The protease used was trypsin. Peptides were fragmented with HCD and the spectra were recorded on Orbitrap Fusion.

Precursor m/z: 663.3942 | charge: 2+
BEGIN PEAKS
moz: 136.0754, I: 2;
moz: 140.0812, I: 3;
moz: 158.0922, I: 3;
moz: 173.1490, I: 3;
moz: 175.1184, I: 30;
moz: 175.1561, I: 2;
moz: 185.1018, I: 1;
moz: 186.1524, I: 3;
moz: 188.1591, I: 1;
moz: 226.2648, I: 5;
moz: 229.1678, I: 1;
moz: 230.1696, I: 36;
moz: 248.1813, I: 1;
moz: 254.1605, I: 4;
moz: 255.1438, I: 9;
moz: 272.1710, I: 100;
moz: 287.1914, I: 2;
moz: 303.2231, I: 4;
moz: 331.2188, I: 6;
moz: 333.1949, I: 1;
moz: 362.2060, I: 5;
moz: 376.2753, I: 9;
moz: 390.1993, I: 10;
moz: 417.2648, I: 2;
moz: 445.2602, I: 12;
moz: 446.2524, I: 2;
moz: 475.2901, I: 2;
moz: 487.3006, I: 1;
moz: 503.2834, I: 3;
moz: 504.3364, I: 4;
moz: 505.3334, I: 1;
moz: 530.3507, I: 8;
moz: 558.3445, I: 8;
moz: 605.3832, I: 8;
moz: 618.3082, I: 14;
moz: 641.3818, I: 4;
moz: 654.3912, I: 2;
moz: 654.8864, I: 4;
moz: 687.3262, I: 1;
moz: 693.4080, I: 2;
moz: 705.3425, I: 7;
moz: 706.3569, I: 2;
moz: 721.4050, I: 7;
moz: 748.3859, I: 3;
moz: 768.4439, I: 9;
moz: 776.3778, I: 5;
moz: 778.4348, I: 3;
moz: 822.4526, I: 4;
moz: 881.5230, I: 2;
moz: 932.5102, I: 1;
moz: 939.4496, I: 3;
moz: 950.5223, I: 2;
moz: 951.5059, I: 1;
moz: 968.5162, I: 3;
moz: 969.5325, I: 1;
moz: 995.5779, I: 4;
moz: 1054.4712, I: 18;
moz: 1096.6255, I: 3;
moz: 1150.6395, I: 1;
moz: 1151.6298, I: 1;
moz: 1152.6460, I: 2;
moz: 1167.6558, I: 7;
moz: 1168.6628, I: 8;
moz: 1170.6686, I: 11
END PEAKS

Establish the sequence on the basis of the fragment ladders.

Neutral precursor mass: 1324.774 Da, from m/z 663.3942 at charge 2+.

y-ion series, C-terminus onward, starting at 19.018 (water plus a proton):
y1 376.2753: +357.2575 = K(+229.16)
y2 504.3364: +128.0611 = Q
y3 605.3832: +101.0468 = T
y4 768.4439: +163.0607 = Y
y5 881.5230: +113.0791 = L/I
y6 995.5779: +114.0549 = N
How far from the last y ion to MH+? 330.20 = T with the terminal +229.16

From the N-terminus, the b series, with one proton (1.007) as its origin:
b1 331.2188: +330.2115 = T with the terminal +229.16
b2 445.2602: +114.0414 = N
b3 558.3445: +113.0843 = L/I
b4 721.4050: +163.0605 = Y
b5 822.4526: +101.0476 = T
b6 950.5223: +128.0697 = Q
End of the b ladder to MH+ - H2O: 357.25 = K(+229.16)

The peptide (+229.16)-TNIYTQK(+229.16) is the match, with a theoretical mass of 1324.776 Da. Caveat: nothing in these steps tells L from I.

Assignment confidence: secure
Fragment annotation:
136.0754: immonium Y
230.1696: tag ion
303.2231: a1
331.2188: b1
376.2753: y1
417.2648: a2
445.2602: b2
487.3006: y2-NH3
504.3364: y2
530.3507: a3
558.3445: b3
605.3832: y3
654.3912: parent-H2O^2
654.8864: parent-NH3^2
693.4080: a4
721.4050: b4
768.4439: y4
822.4526: b5
881.5230: y5
932.5102: b6-H2O
950.5223: b6
995.5779: y6